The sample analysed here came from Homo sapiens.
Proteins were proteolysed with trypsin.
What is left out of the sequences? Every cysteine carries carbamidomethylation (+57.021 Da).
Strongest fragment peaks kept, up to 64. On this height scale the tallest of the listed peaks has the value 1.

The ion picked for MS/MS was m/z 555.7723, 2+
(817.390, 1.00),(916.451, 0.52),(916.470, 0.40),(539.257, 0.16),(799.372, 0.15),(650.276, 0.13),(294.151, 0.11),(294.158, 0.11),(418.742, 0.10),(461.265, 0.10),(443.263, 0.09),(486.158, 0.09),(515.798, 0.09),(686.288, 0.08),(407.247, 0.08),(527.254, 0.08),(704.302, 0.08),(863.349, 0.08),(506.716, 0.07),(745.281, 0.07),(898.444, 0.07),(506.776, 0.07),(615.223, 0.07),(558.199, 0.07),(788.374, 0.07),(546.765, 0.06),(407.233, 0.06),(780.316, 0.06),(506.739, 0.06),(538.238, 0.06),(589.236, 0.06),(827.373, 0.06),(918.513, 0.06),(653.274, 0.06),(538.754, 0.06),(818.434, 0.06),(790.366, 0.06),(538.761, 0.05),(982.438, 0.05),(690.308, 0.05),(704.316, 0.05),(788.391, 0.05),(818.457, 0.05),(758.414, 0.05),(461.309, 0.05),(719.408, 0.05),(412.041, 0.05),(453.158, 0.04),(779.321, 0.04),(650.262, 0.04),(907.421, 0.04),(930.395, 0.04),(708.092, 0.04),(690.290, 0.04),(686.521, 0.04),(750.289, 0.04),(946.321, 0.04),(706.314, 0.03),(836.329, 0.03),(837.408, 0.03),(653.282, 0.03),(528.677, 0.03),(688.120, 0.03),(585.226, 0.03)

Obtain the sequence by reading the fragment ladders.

The precursor, m/z 555.7723 with charge state 2+, has neutral mass 1109.530 Da.

From a start of water plus a proton (19.018), the y ions read from the C-terminal end:
y? 461.265: +442.247 = an unassigned stretch
y? 704.302: +243.037 = Y(+79.97)
y? 817.390: +113.088 = L/I
y? 916.451: +99.061 = V
From the last y ion to the intact peptide (MH+): 194.09 = a mass that would fit G + H, or P + P

b fragments, read from the N-terminus, starting with one proton (1.007):
b? 294.158: +293.151 = a mass that would fit H + R
b? 407.247: +113.089 = L/I
b? 650.276: +243.029 = Y(+79.97)
b? 779.321: +129.045 = E
b? 836.329: +57.008 = G
From the last b ion to the whole peptide (MH+, less water): 256.20 = perhaps K + K

These singly charged ions give only part of the sequence: (194.09 Da)VLY(ph)EG(256.20 Da). I and L are not distinguished.

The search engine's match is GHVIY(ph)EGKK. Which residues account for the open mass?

194.09 = GH (calculated 194.080)
256.20 = KK (calculated 256.190)
The peptide's calculated mass is 1109.527 Da.

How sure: 99%
Fragment assignments:
  294.158 b(3)
  407.247 b(4)
  443.263 y(4)-18
  461.265 y(4)
  506.776 precursor-98^2
  527.254 y(8)^2
  546.765 precursor-18^2
  558.199 internal Y(ph)EGK
  650.276 b(5)
  686.288 y(5)-18
  704.302 y(5)
  779.321 b(6)
  799.372 y(6)-18
  817.390 y(6)
  836.329 b(7)
  898.444 y(7)-18
  916.451 y(7)